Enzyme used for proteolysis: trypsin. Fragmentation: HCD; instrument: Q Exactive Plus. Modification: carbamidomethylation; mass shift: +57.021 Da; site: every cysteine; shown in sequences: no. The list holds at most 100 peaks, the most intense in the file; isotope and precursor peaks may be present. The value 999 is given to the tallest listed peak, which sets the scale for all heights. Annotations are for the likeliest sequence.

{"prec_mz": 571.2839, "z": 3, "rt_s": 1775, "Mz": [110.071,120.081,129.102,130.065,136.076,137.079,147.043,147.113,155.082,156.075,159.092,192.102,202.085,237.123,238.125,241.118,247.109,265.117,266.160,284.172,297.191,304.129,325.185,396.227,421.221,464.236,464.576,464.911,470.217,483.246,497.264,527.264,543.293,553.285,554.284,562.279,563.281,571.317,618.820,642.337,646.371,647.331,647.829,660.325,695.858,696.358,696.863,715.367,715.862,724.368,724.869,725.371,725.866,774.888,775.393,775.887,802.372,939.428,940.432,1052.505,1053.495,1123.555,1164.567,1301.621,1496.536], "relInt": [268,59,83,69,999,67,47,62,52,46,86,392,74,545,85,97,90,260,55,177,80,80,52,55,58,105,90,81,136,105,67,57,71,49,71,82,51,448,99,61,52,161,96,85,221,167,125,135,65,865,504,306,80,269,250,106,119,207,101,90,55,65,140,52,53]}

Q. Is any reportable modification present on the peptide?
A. No modification to report.

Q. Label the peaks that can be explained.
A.
147.113 y1 +K
284.172 y2 +H
642.337 y5 +MQV
802.372 y6 +C
939.428 y7 +H
470.217 y7++
1052.505 y8 +I
1123.555 y9 +A
562.279 y9++
618.820 y10++ +L
647.331 y11++ +G
695.858 y12++ +P
724.368 y13++ +G
483.246 y13+++
774.888 y14++ +T
265.117 b2 +YT
660.325 b7
129.102 y1-H2O
266.160 y2-H2O
247.109 b2-H2O
304.129 b3-H2O
237.123 a2
155.082 internal-GP
325.185 internal-GPGL
110.071 imm(H)
136.076 imm(Y)
137.079 imm(Y) isotope
238.125 a2 isotope
647.829 y11++ isotope
696.358 y12++ isotope
696.863 y12++ 2nd isotope
724.869 y13++ isotope
725.371 y13++ 2nd isotope
725.866 y13++ 3rd isotope
775.393 y14++ isotope
940.432 y7 isotope

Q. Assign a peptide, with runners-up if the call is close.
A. YTGPGLAIHCMQVHK (secure, 99%)